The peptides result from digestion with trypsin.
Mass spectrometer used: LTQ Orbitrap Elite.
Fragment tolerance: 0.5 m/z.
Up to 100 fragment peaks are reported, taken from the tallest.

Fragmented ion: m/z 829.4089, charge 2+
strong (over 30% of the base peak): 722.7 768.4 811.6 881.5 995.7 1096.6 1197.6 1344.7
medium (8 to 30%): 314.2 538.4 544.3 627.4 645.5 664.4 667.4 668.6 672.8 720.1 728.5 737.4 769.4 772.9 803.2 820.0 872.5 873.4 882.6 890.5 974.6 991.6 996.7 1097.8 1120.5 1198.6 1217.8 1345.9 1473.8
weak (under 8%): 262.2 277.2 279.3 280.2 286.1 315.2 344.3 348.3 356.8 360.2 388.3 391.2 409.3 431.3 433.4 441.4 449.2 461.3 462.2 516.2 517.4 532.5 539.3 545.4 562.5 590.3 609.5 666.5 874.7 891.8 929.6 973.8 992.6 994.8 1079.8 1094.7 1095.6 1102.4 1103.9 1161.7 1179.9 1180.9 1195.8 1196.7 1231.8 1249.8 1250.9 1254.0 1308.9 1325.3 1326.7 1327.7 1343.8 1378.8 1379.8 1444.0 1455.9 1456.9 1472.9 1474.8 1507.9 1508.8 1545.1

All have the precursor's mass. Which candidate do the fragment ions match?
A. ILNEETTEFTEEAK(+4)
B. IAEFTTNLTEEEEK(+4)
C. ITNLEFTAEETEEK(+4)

Answer: B
Number of matched b and y ions: 4 for A, 25 for B and 12 for C.

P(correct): 99%
Marked peaks:
280.2	y2
409.3	y3
538.4	y4
667.4	y5
768.4	y6
881.5	y7
441.4	y7(2+)
995.7	y8
1096.6	y9
1197.6	y10
1344.7	y11
672.8	y11(2+)
1473.8	y12
737.4	y12(2+)
772.9	y13(2+)
314.2	b3
461.3	b4
890.5	b8
991.6	b9
1120.5	b10
1378.8	b12
262.2	y2-H2O
391.2	y3-H2O
1326.7	y11-H2O
1327.7	y11-NH3
728.5	y12-H2O(2+)
544.3	b5-H2O
645.5	b6-H2O
872.5	b8-H2O
974.6	b9-NH3
1231.8	b11-H2O
433.4	a4
462.2	b4+i
539.3	y4+i
545.4	b5-H2O+i
668.6	y5+i
769.4	y6+i
882.6	y7+i
992.6	b9+i
996.7	y8+i
1097.8	y9+i
1198.6	y10+i
1345.9	y11+i
1379.8	b12+i
1474.8	y12+i